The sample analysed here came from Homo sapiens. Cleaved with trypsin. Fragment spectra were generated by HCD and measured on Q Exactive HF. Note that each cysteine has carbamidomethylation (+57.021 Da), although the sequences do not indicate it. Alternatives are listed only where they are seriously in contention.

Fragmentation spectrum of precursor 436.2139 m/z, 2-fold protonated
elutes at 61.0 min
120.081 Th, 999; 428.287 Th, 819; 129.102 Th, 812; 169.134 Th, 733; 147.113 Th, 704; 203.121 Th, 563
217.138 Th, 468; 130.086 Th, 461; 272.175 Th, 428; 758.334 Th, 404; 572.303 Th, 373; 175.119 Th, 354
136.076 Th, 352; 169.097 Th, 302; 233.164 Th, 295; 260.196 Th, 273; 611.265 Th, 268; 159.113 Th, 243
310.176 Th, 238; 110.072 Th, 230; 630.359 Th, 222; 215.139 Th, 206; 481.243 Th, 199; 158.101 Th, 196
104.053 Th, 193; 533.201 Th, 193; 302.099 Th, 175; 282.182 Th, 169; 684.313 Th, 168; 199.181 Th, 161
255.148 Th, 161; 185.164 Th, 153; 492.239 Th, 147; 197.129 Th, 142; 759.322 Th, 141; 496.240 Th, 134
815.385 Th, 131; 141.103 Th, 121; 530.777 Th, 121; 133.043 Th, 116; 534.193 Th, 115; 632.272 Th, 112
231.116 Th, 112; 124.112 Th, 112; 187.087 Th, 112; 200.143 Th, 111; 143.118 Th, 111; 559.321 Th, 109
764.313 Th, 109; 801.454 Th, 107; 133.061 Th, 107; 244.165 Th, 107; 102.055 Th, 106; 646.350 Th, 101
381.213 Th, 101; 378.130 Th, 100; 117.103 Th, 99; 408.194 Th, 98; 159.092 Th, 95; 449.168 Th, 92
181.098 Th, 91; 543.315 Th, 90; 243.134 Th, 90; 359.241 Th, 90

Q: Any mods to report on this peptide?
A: No.

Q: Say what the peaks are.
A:
147.113	y1 +K
310.176	y2 +Y
381.213	y3 +A
496.240	y4 +D
611.265	y5 +D
758.334	y6 +F
129.102	y1-H2O
130.086	y1-NH3
233.164	a2
302.099	internal-DDA
378.130	internal-FDD
449.168	internal-FDDA
120.081	F immonium
136.076	Y immonium

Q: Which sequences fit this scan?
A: IFDDAYK, probability 99%

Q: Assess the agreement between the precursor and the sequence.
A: Referenced to the computed m/z of 436.2134, the error is +1.0 ppm.